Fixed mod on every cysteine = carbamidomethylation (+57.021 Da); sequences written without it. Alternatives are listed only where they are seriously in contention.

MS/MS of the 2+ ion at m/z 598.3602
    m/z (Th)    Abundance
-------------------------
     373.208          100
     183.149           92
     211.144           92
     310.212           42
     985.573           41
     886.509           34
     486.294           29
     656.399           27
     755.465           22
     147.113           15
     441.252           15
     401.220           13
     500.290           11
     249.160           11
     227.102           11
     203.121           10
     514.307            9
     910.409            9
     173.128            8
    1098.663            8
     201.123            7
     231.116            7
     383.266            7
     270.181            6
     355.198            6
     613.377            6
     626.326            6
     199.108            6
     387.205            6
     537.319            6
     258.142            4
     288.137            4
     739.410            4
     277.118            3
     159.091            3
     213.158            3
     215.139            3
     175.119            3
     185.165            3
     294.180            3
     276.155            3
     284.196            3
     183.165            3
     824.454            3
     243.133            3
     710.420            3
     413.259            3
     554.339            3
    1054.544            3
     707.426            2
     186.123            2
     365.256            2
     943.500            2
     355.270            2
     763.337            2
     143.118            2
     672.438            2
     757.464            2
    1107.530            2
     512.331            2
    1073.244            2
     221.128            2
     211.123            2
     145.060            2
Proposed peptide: PLVMVGILPEK
ID confidence: 0.99
Alternatives: -
Formula: C56H98N12O14S
Intensity explained: 81%
Cleavages seen: 9 of 10
Protein's organism: Bdellovibrio bacteriovorus
Measured neutral mass: 1194.706 Da
Order not shown by the fragments: G6-I7
Fragment matches:
373.208: y3
183.149: a2
211.144: b2
310.212: b3
985.573: y9
886.509: y8
486.294: y4
656.399: y6
755.465: y7
147.113: y1
441.252: b4
401.220: int(MVGI)
227.102: int(PE)
203.121: int(VM-CO)
1098.663: y10
231.116: int(VM)
383.266: int(VGIL)
270.181: int(VGI)
355.198: y3-H2O
199.108: int(PE-CO)
387.205: int(VMVG)
258.142: y2-H2O
288.137: int(MVG)
213.158: int(LV)
185.165: int(LV-CO)
276.155: y2
284.196: int(GIL)
710.420: b7
413.259: a4

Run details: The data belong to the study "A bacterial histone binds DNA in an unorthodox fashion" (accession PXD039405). Sample conditions: organism: Bdellovibrio bacteriovorus; material: cells; extract: whole cell extract; method: Q Exactive, HCD, 120 min gradient. The proteins underwent trypsin digestion. The fragmentation method was HCD.